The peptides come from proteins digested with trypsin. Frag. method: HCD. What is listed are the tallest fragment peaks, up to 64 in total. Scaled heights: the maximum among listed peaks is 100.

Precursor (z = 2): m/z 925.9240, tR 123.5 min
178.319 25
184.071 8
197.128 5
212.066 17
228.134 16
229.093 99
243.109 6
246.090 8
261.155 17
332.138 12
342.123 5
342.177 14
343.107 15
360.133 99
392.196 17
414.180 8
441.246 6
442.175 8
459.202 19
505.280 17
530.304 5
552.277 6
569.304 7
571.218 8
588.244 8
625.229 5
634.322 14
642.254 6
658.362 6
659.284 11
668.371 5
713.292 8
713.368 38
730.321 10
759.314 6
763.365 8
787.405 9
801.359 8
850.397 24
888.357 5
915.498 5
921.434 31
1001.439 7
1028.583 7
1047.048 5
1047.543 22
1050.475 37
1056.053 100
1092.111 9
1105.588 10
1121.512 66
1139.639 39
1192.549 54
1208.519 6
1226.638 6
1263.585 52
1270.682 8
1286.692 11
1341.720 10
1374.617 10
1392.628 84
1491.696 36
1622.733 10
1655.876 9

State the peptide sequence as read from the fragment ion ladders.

Since the precursor at m/z 925.9240 has charge 2+, its neutral mass is 1849.833 Da.

From the C-terminus, the y series, with water plus one proton (19.018) as its origin:
y2 261.155: +242.137 = maybe E + L/I, or K + N; order not shown
y3 392.196: +131.041 = M
y4 505.280: +113.084 = L/I
y5 634.322: +129.042 = E
y6 763.365: +129.043 = E
y7 850.397: +87.032 = S
y8 921.434: +71.037 = A
y9 1050.475: +129.041 = E
y10 1121.512: +71.037 = A
y11 1192.549: +71.037 = A
y12 1263.585: +71.036 = A
y13 1392.628: +129.043 = E
y14 1491.696: +99.068 = V
y15 1622.733: +131.037 = M
The gap from the last y ion to the whole peptide (MH+) is 228.11, which corresponds to maybe D + L/I, or E + V, or M + P; order not shown

Start at 1.007 (a proton) and follow the b series from the N-terminus:
b2 229.093: +228.086 = maybe M + P, or N + N; order not shown
b3 360.133: +131.040 = M
b4 459.202: +99.069 = V
b5 588.244: +129.042 = E
b6 659.284: +71.040 = A
b7 730.321: +71.037 = A
b8 801.359: +71.038 = A
b10 1001.439: +200.080 = maybe A + E; order not shown

Together the steps give (228.086 Da)MVEAAAEASEELM(242.137 Da), with each open stretch written as its mass. L stands for leucine or isoleucine, which have the same mass.

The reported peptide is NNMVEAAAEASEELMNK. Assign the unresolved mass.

- NN: calculated 228.086, observed 228.086
- NK: calculated 242.138, observed 242.137
The peptide's calculated mass is 1849.819 Da.

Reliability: fairly high, 90%
Peak annotations: 229.093 is b2+, 360.133 is b3+, 1392.628 is y13+, 1121.512 is y10+, 1192.549 is y11+, 1263.585 is y12+, 1050.475 is y9+, 1491.696 is y14+, 921.434 is y8+, 850.397 is y7+, 459.202 is b4+, 505.280 is y4+, 261.155 is y2+, 392.196 is y3+, 212.066 is b2-NH3+, 343.107 is b3-NH3+, 634.322 is y5+, 332.138 is a3+, 659.284 is b6+, 1374.617 is y13-H2O+, 730.321 is b7+, 1622.733 is y15+, 246.090 is NM internal, 763.365 is y6+, 801.359 is b8+, 588.244 is b5+, 713.292 is b7-NH3+, 442.175 is b4-NH3+, 571.218 is b5-NH3+, 1001.439 is b10+, 642.254 is b6-NH3+, 342.123 is b3-H2O+